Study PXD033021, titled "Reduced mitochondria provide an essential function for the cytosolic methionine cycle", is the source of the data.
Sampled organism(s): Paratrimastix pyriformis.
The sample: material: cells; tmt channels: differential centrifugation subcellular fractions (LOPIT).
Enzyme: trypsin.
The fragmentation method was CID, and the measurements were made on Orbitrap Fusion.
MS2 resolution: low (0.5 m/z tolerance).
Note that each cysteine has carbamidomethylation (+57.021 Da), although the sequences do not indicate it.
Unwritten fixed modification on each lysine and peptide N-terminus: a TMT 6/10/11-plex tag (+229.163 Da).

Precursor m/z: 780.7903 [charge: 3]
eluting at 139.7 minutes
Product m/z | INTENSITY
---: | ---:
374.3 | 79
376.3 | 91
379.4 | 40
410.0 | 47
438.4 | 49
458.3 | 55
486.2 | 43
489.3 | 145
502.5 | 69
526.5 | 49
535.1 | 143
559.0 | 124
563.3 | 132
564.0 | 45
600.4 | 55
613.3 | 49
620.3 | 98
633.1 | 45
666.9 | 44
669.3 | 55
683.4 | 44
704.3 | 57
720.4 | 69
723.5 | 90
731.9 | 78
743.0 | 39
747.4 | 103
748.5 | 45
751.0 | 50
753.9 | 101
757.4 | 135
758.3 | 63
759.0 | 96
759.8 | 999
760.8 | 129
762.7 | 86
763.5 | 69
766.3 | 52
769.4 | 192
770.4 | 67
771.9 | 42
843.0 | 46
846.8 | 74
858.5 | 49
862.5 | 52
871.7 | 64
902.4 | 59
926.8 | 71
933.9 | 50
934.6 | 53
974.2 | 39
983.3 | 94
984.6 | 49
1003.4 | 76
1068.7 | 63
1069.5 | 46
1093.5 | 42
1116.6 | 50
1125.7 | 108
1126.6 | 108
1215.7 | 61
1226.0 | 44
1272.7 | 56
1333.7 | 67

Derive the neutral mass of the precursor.
Subtract 1.00728 from the m/z and multiply the result by 3: 2339.349 Da.

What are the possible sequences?
GSLLM(+15.99)AGQLVGPLTHMLK - high

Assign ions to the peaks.
376.3 → y1+
489.3 → y2+
620.3 → y3+
757.4 → y4+
858.5 → y5+
1068.7 → y7+
535.1 → y7++
1125.7 → y8+
563.3 → y8++
669.3 → y10++
600.4 → b4+
747.4 → b5+
1003.4 → b8+
1116.6 → b9+
559.0 → b9++
1215.7 → b10+
1272.7 → b11+
983.3 → b17++
748.5 → b5+ isotope
758.3 → y4+ isotope
1069.5 → y7+ isotope

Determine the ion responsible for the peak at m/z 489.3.
The annotation at m/z 489.3 is y2+, which stands for the last 2 residues (LK), charge 1+.

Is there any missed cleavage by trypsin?
None.

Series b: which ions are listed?
b4, b5, b8, b9, b10, b11 and b17.

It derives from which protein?
E3 ubiquitin-protein ligase HERC2 (PAPYR_6903, A0ABQ8UH86), residues 588 to 605.